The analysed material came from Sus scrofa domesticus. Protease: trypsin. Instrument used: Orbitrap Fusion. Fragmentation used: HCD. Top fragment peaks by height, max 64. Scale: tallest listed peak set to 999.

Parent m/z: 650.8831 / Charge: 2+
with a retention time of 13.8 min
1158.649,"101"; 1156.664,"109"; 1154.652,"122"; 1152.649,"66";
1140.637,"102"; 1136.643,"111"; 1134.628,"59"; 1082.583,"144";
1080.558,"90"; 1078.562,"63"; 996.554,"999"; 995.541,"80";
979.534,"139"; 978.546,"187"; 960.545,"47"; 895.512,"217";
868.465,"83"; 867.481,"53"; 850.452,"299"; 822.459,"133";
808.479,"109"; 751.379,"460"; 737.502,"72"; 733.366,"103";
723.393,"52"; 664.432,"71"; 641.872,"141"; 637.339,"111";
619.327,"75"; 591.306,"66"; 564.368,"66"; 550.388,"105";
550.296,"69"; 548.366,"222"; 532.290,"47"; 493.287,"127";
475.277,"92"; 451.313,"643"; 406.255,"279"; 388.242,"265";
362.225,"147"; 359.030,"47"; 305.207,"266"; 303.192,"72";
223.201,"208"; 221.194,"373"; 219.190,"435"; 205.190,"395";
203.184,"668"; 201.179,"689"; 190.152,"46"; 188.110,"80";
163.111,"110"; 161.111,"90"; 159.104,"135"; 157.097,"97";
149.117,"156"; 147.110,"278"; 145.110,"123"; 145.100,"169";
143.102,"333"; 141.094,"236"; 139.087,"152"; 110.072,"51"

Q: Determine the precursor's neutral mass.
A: 1299.752 Da, obtained as 2 × (m/z − 1.00728).

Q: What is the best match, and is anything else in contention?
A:
- (+304.21)-TSGSNVK(+304.21) (0.98)

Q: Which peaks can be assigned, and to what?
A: y1 451.313, y2 550.388, y3 664.432, y5 808.479, y6 895.512, b1 406.255, b2 493.287, b4 637.339, b5 751.379, b6 850.452, b2-18 475.277, b3-18 532.290, b4-18 619.327, b5-18 733.366, a6 822.459, prec-18^2 641.872

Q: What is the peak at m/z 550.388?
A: m/z 550.388 is y2: the last 2 residues (VK), charge 1+.

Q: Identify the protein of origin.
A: ATP synthase F1 subunit epsilon (A0A8D0X6E8), residues 129 to 135 (not unique: other genes encoding it, 5).

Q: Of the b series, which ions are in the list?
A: b1, b2, b4, b5 and b6.